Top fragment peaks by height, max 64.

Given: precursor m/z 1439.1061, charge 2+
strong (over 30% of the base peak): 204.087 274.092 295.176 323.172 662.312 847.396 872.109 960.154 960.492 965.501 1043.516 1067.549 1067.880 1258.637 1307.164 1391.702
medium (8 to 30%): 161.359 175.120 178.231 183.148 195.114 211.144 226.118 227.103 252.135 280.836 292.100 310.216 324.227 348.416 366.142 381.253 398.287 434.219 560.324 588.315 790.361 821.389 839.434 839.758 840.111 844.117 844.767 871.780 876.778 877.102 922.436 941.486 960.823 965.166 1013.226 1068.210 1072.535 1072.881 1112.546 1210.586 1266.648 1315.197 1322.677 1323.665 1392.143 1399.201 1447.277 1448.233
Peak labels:
m/z 175.120: y(1)
m/z 183.148: a(2)
m/z 211.144: b(2)
m/z 310.216: int(PIV)
m/z 324.227: b(3)
m/z 381.253: int(PIVA)
m/z 434.219: y(4)
m/z 662.312: y(6)
m/z 790.361: y(7)
m/z 847.396: y(8)
m/z 1043.516: y(10)
m/z 1112.546: y(11)-H3PO4
m/z 1322.677: y(13)-H3PO4
Sequence: IPIVAQNS(+79.97)EEES(+79.97)PLS(+79.97)PVGQPMGMAR
How sure: 0.70
Other possibilities: something unlisted (0.30)
Measured neutral mass: 2876.198 Da

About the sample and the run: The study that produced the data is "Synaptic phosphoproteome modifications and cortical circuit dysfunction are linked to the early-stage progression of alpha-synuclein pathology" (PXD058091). The analysed material came from Mus musculus. Proteins were cut into peptides with trypsin. Fragmentation was carried out by HCD, with Orbitrap Fusion Lumos as the instrument.